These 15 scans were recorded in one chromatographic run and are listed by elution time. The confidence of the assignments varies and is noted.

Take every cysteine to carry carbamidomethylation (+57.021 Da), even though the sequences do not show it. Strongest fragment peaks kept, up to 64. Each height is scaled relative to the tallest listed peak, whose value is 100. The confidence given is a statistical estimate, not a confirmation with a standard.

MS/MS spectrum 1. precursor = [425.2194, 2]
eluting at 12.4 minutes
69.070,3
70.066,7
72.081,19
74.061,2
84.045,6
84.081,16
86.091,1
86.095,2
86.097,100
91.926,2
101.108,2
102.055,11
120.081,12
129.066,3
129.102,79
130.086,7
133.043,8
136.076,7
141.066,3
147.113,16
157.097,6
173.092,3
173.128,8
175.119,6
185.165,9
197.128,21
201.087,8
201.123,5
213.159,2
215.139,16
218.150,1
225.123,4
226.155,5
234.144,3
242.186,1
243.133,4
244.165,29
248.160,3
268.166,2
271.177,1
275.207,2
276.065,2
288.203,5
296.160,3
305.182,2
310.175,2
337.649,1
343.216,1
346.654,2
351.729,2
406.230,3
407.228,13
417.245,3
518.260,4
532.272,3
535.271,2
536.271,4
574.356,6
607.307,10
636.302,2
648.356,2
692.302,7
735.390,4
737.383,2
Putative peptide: ELAEYPK
Probability correct: 0.90
Mass error: -4.4 ppm | Bonds covered: 5 of 6
Matched peaks:
  70.07 P immonium
  84.05 E-H2O immonium
  84.08 K-NH3 immonium
  86.10 L/I immonium
  101.11 K immonium
  102.06 a1+
  129.10 y1-H2O+
  130.09 y1-NH3+
  136.08 Y immonium
  147.11 y1+
  173.09 internal AE-CO
  201.09 internal AE
  215.14 a2+
  225.12 b2-H2O+
  226.16 y2-H2O+
  243.13 b2+
  244.17 y2+
  296.16 b3-H2O+
  407.23 y3+
  518.26 y4-H2O+
  536.27 y4+
  607.31 y5+

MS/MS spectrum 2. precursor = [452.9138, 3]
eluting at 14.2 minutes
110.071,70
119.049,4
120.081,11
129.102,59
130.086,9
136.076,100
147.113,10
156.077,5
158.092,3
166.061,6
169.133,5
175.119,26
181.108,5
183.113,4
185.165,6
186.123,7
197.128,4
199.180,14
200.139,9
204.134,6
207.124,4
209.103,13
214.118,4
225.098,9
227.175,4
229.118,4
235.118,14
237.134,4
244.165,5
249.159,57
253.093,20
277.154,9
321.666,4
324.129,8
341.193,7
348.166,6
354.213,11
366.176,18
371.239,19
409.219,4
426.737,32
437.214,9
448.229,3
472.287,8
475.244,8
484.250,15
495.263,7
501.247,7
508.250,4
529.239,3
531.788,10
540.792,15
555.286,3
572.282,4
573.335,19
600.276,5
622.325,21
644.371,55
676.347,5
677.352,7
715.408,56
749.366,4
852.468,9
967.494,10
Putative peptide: YLIGEHVGVDVR
Probability correct: 0.45
Matched peaks:
  110.07 H immonium
  136.08 Y immonium
  158.09 y1-NH3+
  175.12 y1+
  199.18 internal LI-CO
  227.18 internal LI
  237.13 internal HV
  249.16 a2+
  277.15 b2+
  324.13 internal GEH
  348.17 internal EHV-H2O
  366.18 internal EHV
  437.21 internal IGEH
  475.24 y9-H2O++
  484.25 y9++
  531.79 y10-H2O++
  540.79 y10++
  644.37 y6+
  967.49 y9+

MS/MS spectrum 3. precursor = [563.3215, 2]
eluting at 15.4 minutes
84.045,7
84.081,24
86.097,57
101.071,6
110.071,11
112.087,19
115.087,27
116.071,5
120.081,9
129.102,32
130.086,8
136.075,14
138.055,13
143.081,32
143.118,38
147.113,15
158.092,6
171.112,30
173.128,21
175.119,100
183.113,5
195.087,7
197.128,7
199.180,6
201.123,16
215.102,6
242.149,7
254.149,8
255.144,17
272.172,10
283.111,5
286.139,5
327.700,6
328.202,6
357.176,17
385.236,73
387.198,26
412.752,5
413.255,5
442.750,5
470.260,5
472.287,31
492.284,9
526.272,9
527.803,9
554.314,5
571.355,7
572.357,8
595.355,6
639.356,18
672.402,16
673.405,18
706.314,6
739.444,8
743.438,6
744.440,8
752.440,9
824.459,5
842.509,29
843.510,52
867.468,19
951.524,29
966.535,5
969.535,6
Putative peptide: AAVDILRPDR
Probability correct: 0.95
Mass error: -1.6 ppm | Bonds covered: 7 of 9 | Protein: Cell division protein FtsA (ftsA, A3DCK3) | Organism: Acetivibrio thermocellus
Matched peaks:
  86.10 L/I immonium
  112.09 R-NH3 immonium
  115.09 a2+
  143.08 b2+
  143.12 internal AV-CO
  158.09 y1-NH3+
  171.11 internal AV
  175.12 y1+
  215.10 internal VD
  242.15 b3+
  286.14 internal AVD
  357.18 b4+
  385.24 y6++
  387.20 y3+
  442.75 y7++
  470.26 b5+
  492.28 y8++
  526.27 y4-NH3+
  527.80 y9++
  554.31 prec-H2O++
  639.36 y5-NH3+
  739.44 b7+
  752.44 y6-NH3+
  867.47 y7-NH3+
  951.52 b9+
  966.54 y8-NH3+

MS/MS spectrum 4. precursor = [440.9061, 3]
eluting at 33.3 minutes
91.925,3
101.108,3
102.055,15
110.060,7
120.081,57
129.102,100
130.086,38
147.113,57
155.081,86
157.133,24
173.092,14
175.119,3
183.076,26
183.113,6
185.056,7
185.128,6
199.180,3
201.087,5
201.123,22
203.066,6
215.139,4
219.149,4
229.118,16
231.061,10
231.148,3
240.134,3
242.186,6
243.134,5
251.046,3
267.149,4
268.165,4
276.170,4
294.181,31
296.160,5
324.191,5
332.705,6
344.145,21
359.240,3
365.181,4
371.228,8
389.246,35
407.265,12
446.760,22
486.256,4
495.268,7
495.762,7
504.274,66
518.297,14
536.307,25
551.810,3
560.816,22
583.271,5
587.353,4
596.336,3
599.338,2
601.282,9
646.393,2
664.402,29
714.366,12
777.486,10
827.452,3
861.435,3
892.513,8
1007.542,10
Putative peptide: not identified

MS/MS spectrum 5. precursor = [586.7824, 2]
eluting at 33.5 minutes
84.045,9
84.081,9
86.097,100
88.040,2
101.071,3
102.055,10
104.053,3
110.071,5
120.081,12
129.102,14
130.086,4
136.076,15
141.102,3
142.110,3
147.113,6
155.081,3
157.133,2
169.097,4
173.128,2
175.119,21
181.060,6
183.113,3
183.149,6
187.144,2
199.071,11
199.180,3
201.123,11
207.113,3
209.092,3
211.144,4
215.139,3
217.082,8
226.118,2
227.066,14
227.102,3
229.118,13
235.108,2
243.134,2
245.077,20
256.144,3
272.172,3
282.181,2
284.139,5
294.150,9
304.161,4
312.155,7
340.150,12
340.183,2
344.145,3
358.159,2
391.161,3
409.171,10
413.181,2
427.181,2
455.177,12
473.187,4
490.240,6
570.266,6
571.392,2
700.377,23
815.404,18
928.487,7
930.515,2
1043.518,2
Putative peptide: unassigned

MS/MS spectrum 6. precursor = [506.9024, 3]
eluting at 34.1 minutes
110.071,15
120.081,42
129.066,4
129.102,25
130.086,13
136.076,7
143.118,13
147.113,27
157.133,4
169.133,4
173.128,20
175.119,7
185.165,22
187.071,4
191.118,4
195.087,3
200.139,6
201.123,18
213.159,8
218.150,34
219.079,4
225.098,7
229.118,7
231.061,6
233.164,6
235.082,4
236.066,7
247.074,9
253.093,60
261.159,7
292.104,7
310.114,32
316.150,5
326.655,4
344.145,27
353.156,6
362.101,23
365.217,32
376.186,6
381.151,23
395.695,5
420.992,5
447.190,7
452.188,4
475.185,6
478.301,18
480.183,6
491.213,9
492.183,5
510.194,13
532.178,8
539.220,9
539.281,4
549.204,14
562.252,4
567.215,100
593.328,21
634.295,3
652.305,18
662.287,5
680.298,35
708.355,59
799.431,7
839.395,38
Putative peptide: none found

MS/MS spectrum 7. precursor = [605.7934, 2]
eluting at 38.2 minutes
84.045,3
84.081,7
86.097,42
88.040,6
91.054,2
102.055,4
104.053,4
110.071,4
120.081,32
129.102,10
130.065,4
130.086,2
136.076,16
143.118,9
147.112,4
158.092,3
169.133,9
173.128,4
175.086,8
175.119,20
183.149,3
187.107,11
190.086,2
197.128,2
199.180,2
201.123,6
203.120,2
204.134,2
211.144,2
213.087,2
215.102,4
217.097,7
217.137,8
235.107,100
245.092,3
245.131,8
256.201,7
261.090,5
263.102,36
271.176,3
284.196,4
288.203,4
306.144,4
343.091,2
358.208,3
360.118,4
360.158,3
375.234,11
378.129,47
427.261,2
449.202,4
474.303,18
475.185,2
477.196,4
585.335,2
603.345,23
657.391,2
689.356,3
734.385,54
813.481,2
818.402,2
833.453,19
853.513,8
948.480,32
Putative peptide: unassigned

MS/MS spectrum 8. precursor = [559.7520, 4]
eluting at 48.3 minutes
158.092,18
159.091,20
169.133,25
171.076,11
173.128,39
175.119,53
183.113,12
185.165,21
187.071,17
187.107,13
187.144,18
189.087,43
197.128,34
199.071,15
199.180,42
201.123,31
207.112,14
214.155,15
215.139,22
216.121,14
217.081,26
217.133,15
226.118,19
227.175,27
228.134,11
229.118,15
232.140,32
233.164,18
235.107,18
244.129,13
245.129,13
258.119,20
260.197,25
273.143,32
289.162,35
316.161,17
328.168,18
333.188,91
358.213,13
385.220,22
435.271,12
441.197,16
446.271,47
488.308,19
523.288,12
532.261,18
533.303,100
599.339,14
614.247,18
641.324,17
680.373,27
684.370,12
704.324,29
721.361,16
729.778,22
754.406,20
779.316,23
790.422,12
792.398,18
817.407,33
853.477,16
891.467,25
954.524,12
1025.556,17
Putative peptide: unidentified

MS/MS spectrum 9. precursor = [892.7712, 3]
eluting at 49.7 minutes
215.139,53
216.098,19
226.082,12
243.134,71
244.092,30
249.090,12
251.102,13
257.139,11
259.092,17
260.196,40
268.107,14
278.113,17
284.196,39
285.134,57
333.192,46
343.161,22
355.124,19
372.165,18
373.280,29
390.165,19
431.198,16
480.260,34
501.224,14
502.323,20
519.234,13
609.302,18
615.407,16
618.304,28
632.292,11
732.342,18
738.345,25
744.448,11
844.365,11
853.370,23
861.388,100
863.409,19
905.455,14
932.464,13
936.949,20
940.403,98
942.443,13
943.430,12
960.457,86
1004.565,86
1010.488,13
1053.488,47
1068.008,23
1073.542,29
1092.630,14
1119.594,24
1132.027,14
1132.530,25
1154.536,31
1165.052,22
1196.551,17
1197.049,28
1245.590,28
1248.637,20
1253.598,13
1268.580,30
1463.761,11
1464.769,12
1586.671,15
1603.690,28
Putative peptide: unidentified
Seems to contain ions of: GILEENFFDM(+15.99)SKEDPYELELLK [z=3] - y2+ 260.20, b3+ 284.20, y3+ 373.28, y4+ 502.32, y5+ 615.41, y6+ 744.45, y8+ 1004.57, y9+ 1119.59, y10+ 1248.64, y12+ 1463.76

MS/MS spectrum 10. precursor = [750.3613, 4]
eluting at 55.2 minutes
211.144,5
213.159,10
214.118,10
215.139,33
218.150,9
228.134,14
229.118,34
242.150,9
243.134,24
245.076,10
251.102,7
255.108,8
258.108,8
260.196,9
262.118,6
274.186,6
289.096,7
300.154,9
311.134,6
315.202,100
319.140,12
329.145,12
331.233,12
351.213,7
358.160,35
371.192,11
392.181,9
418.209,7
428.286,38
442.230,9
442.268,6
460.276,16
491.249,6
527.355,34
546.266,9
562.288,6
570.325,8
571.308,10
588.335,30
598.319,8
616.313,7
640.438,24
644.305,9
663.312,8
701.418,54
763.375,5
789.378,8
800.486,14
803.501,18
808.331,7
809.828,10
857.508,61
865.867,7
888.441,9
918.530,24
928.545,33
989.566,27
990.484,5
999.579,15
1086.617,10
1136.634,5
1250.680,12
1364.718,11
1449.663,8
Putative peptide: no confident match

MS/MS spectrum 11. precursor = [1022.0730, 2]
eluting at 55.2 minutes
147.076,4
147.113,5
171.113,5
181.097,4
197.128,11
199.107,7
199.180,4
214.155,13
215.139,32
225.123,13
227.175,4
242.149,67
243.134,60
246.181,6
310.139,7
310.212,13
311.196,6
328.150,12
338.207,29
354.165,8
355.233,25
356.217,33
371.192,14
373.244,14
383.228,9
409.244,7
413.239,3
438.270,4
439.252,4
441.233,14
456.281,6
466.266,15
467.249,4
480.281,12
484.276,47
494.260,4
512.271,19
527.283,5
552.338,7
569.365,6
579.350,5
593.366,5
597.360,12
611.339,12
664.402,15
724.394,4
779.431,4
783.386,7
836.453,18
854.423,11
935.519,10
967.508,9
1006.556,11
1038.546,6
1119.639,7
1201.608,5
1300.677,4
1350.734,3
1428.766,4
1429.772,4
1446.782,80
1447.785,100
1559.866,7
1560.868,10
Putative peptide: ELVQIPTELAIGDAIAYVK
Probability correct: 0.95
Mass error: +0.7 ppm | Bonds covered: 9 of 18 | Protein: FAD-dependent pyridine nucleotide-disulfide oxidoreductase (TEPIRE1_1469, F4LUX7) | Organism: Tepidanaerobacter acetatoxydans
Matched peaks:
  147.11 y1+
  215.14 a2+
  225.12 b2-H2O+
  242.15 internal AIG
  243.13 b2+
  246.18 y2+
  310.14 internal PTE-H2O
  328.15 internal PTE
  355.23 internal LAIG
  371.19 internal DAIA
  409.24 y3+
  438.27 internal VQIP
  441.23 internal IPTE
  466.27 y9-H2O++
  480.28 y4+
  512.27 internal PTELA
  593.37 y5+
  664.40 y6+
  779.43 y7+
  836.45 y8+

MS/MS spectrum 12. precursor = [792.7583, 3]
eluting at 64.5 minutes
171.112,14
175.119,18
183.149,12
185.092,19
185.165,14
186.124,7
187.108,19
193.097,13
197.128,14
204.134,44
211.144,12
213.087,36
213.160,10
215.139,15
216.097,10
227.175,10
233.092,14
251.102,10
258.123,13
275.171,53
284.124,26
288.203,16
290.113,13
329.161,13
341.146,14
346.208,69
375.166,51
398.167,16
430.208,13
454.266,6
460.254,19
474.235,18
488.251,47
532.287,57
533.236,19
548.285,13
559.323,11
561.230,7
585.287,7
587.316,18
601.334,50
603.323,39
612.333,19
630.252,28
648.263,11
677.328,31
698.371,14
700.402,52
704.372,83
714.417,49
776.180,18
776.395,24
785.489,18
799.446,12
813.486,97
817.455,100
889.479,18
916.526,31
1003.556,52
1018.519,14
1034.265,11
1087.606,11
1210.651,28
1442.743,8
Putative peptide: no confident match

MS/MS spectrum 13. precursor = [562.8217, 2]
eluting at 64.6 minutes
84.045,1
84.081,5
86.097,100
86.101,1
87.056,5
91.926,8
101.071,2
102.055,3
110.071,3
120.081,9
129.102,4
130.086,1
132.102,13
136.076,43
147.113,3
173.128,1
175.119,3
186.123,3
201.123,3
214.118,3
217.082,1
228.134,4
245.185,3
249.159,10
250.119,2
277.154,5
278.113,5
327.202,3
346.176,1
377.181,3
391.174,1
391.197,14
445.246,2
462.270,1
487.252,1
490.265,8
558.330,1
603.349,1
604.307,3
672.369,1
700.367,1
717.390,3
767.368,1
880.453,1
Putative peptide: IYNVLNYLI
Probability correct: 0.95
Mass error: +1.0 ppm | Bonds covered: 7 of 8 | Protein: Alanine racemase (Cthe_2697, A3DIW7) | Organism: Acetivibrio thermocellus
Matched peaks:
  86.10 L/I immonium
  87.06 N immonium
  132.10 y1+
  136.08 Y immonium
  186.12 internal NV-CO
  214.12 internal NV
  228.13 internal LN
  245.19 y2+
  249.16 a2+
  250.12 internal YN-CO
  277.15 b2+
  278.11 internal YN
  327.20 internal NVL
  377.18 internal YNV
  391.20 b3+
  462.27 a4+
  490.27 b4+
  603.35 b5+
  700.37 b6-NH3+
  717.39 b6+
  880.45 b7+

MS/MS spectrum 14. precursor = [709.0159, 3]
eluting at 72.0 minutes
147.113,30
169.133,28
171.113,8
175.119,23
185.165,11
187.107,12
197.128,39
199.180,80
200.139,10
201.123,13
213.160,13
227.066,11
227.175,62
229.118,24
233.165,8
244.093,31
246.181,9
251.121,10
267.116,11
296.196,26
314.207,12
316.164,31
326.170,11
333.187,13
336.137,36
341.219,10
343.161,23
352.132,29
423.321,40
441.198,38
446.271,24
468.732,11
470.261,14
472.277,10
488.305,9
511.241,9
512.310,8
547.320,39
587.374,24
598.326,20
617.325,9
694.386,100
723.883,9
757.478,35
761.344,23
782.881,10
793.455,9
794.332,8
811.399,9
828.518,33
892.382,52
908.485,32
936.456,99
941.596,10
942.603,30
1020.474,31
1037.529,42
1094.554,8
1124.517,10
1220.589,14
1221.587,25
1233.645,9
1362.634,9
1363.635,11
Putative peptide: no confident match

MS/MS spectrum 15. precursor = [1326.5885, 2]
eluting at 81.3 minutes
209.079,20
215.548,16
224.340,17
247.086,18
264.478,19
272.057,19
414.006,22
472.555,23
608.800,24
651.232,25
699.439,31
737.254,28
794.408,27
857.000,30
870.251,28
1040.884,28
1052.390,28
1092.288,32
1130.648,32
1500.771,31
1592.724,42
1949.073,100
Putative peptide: no peptide assigned

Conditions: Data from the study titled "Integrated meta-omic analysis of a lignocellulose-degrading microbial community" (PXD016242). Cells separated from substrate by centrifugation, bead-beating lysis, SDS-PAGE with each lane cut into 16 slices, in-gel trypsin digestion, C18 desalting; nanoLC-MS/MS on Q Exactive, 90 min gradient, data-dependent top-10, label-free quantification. Proteolytic enzyme: trypsin. Instrument and fragmentation method: Q Exactive, HCD.